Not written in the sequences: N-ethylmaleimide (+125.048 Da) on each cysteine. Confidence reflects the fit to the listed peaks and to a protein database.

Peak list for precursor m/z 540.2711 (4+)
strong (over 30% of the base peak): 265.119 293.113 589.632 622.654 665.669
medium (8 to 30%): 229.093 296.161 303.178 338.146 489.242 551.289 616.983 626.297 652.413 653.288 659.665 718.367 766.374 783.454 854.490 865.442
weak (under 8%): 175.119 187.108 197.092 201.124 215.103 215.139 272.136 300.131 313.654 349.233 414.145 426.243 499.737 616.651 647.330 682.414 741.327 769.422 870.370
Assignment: YEVN(+0.98)GRELVVKEDHGEQR (very likely, 85%); else something else (long shot, 15%)
Molecular formula: C91H144N28O33
Intensity explained: 60%
Species: Drosophila melanogaster
Ions assigned: 622.654 y_16^3, 265.119 a_2, 589.632 y_15^3, 665.669 y_17^3, 293.113 b_2, 551.289 y_14^3, 626.297 y_5, 303.178 y_2, 489.242 y_4, 313.654 y_5^2, 499.737 y_8^2, 870.370 y_7, 741.327 y_6, 175.119 y_1, 215.103 VN(+0.98) internal, 187.108 VN(+0.98)-CO internal

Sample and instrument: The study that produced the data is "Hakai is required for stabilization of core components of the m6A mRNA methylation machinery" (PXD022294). Sample from Drosophila melanogaster. Sample details: strain: S2R+; material: cells; silac mix: Hakai knockdown (heavy) vs lacZ control knockdown (light), forward. Proteins were digested with trypsin. Instrument = Q Exactive Plus; fragmentation = HCD.